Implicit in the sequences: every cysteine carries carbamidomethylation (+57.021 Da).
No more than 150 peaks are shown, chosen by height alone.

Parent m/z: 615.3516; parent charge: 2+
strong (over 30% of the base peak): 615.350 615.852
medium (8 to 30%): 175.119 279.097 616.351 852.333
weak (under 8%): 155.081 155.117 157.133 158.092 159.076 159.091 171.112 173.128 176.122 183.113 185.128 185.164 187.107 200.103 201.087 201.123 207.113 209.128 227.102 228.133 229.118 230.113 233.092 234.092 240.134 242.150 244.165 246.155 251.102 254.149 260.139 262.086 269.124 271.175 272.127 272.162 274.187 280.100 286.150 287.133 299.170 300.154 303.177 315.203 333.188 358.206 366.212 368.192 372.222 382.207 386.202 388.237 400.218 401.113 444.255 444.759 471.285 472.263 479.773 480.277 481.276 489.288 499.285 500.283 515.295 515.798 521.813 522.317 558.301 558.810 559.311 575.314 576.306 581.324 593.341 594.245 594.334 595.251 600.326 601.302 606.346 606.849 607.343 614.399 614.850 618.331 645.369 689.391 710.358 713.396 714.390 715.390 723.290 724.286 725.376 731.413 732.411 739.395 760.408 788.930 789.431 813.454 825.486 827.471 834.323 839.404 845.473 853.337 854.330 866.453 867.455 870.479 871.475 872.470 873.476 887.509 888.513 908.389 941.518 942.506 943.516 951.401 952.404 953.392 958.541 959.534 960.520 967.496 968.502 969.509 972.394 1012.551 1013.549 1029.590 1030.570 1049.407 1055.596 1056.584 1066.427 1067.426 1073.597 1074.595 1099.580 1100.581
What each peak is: 175.119 y1; 388.237 y3; 489.288 y4; 618.331 y5; 731.413 y6; 366.212 y6^2+; 887.509 y8; 444.255 y8^2+; 958.541 y9; 479.773 y9^2+; 1029.590 y10; 515.295 y10^2+; 558.810 y11^2+; 201.123 b2; 272.162 b3; 400.218 b5; 499.285 b6; 1055.596 b11; 158.092 y1-17; 472.263 y4-17; 600.326 y5-18; 601.302 y5-17; 713.396 y6-18; 714.390 y6-17; 813.454 y7-17; 870.479 y8-17; 941.518 y9-17; 1012.551 y10-17; 1099.580 y11-17; 183.113 b2-18; 254.149 b3-18; 382.207 b5-18; 173.128 a2; 244.165 a3; 372.222 a5; 606.346 prec-18^2+; 615.350 prec^2+; 159.076 internal SA; 200.103 internal AAG; 228.133 internal AGV; 230.113 internal SAA; 287.133 internal SAAG; 299.170 internal AAGV; 176.122 y1 isotope; 444.759 y8^2+ isotope; 480.277 y9^2+ isotope; 515.798 y10^2+ isotope; 559.311 y11^2+ isotope; 606.849 prec-18^2+ isotope; 615.852 prec^2+ isotope; 616.351 prec^2+ 2nd isotope; 715.390 y6-17 isotope; 732.411 y6 isotope; 871.475 y8-17 isotope; 888.513 y8 isotope; 1013.549 y10-17 isotope; 1100.581 y11-17 isotope
Call: LSAAGVIETGRR
Certainty: 0.99
Alternatives: -
Formula: C51H92N18O17 | Share of listed intensity explained: 68% | Backbone bonds with an ion: 10 of 11 | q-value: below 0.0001 | Protein: Transcriptional regulator, Crp/Fnr family (SPOA0206, Q5LL23) | Location: 208-219 | Neutral mass: 1228.689 Da
Further peaks fit a co-eluting peptide: YDVEECMQR, charge 2, m/z 615.25; its peaks: 279.097 b2; 303.177 y2; 594.245 y4; 723.290 y5; 852.333 y6; 951.401 y7; 1066.427 y8

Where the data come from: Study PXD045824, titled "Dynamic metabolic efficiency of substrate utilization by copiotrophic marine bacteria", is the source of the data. Species listed for the study: Alteromonas macleodii and Ruegeria pomeroyi DSS-3. Sample conditions: strain: DSS-3; material: cells; medium: acetate. Proteins were subjected to digestion with trypsin. Instrument = Orbitrap Fusion.